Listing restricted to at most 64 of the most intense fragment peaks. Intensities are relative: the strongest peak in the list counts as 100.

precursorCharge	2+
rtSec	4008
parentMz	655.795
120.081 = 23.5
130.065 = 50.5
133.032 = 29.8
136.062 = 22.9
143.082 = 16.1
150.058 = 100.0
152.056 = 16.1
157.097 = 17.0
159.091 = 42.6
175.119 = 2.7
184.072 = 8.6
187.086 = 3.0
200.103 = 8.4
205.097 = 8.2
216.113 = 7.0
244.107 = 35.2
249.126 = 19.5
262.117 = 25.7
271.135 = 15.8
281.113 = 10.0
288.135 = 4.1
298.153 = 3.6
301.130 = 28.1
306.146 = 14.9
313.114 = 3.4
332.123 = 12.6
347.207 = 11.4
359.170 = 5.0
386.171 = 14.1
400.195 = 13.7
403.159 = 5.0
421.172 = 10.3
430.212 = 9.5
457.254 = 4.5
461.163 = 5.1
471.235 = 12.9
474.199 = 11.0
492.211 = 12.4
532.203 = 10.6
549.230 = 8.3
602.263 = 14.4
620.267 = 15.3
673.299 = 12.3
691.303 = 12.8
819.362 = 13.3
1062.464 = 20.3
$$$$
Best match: AAQDSFAAGWGVM (confident)
Elemental formula: C58H83N15O18S | Explained intensity: 59% | Cleavages seen: 8 of 12 | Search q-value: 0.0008 | Protein match: Enolase 1 (ENO1, P00924) | Position in protein: 359-371 | Organism: Saccharomyces cerevisiae | Measured neutral mass: 1309.575 Da | Peptide ends: one end was not made by the enzyme
Fragment ions:
- Imm-F, 120.081
- b2, 143.082
- y1, 150.058
- int. GV, 157.097
- Imm-W, 159.091
- int. AQ, 200.103
- int. GW-CO, 216.113
- int. GW, 244.107
- y2, 249.126
- y3-H2O, 288.135
- int. GWG, 301.130
- y3, 306.146
- b4, 386.171
- int. GWGV, 400.195
- int. DSFA, 421.172
- b6-H2O, 602.263
- b6, 620.267
- b7-H2O, 673.299
- b7, 691.303
- b9, 819.362
- b11, 1062.464

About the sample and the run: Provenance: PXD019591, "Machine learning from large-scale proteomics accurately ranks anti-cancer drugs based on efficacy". The sample is from Homo sapiens. Recorded for this sample: material: cancer cell line. Protein digestion was performed with trypsin. The mass spectrometer used for acquisition was Q Exactive Plus.